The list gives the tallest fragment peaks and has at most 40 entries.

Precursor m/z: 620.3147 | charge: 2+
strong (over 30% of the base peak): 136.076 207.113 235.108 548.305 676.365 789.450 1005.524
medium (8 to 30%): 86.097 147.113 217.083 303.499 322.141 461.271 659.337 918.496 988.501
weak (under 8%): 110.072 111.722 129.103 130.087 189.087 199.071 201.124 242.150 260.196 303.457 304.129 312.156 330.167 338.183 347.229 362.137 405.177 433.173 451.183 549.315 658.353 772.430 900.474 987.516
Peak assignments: 147.113 = y1+ | 260.196 = y2+ | 347.229 = y3+ | 461.271 = y4+ | 548.305 = y5+ | 676.365 = y6+ | 789.450 = y7+ | 918.496 = y8+ | 1005.524 = y9+ | 235.108 = b2+ | 322.141 = b3+ | 451.183 = b4+ | 129.103 = y1-H2O+ | 130.087 = y1-NH3+ | 658.353 = y6-H2O+ | 659.337 = y6-NH3+ | 772.430 = y7-NH3+ | 900.474 = y8-H2O+ | 987.516 = y9-H2O+ | 988.501 = y9-NH3+ | 304.129 = b3-H2O+ | 433.173 = b4-H2O+ | 207.113 = a2+ | 189.087 = int. SE-CO | 199.071 = int. SE-H2O | 201.124 = int. SL | 217.083 = int. SE | 242.150 = int. LQ | 312.156 = int. SEL-H2O | 330.167 = int. SEL | 86.097 = immonium L/I | 136.076 = immonium Y
Interpretation: AYSELQSNSLK (very high)
PTMs: none | Monoisotopic mass: 1238.6143 Da | Mass error: +0.5 ppm | Taxon: Drosophila melanogaster | Neutral mass: 1238.615 Da

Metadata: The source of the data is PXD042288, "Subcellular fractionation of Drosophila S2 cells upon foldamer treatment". The sample is from Drosophila melanogaster. The sample: material: cultured cells; medium: Schneider's Drosophila medium; time: 48 h. Cleavage enzyme: trypsin. Mass spectrometer Q Exactive HF, fragmentation HCD.